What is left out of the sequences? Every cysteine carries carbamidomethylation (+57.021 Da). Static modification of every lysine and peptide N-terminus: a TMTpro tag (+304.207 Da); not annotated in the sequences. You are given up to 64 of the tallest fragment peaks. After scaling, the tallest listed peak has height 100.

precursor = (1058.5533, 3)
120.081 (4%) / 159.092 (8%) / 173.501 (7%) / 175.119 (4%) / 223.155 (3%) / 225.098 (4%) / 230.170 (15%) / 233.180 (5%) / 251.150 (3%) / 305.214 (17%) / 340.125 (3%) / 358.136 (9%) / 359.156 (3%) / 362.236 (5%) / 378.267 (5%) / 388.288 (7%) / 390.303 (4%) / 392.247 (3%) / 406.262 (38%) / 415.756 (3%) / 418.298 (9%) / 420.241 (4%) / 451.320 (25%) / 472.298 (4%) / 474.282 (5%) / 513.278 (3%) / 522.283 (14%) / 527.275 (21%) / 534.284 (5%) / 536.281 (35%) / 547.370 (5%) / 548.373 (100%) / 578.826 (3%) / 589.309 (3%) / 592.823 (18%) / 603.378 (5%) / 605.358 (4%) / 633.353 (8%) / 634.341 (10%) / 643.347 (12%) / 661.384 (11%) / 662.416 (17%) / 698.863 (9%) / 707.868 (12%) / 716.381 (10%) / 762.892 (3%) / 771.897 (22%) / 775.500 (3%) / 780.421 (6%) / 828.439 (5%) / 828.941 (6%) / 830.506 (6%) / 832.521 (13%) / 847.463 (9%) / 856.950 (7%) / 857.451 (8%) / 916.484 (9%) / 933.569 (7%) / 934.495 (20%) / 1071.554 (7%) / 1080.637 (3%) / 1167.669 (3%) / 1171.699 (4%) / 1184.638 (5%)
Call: TPGTWSHITEQIGM(+15.99)FSFTGLNPK
Conf.: 99%
Modified residues: oxidation on M14
Elemental formula: C132[13C]14H223N31[15N]4O41S
Share of listed intensity explained: 75%
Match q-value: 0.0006
Protein match: Aspartate aminotransferase, cytoplasmic (Got1, P13221)
Position in protein: 347-369
Measured neutral mass: 3172.638 Da
Order not shown by the fragments: P2-T4, M14-F15
Matched peaks: imm F 120.081 | imm W 159.092 | internal-HI-CO 223.155 | internal-SH 225.098 | internal-HI 251.150 | tag ion 305.214 | internal-TEQ 359.156 | a1 378.267 | b1 406.262 | y1 451.320 | b7-H2O^2 527.275 | b7^2 536.281 | y2 548.373 | b8^2 592.823 | b9-H2O^2 634.341 | b9^2 643.347 | b4 661.384 | y3 662.416 | b10-H2O^2 698.863 | b10^2 707.868 | b11-H2O^2 762.892 | b11^2 771.897 | y4 775.500 | b12^2 828.439 | b12^2 13C 828.941 | y5 832.521 | b5 847.463 | b13^2 856.950 | b13^2 13C 857.451 | b6-H2O 916.484 | y6 933.569 | b6 934.495 | b7 1071.554 | y7 1080.637 | y8 1167.669 | b8 1184.638

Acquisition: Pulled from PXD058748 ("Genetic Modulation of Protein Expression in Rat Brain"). The sample was obtained from Rattus norvegicus. Proteins were proteolysed with trypsin. Spectra from Orbitrap Fusion, fragmentation method HCD.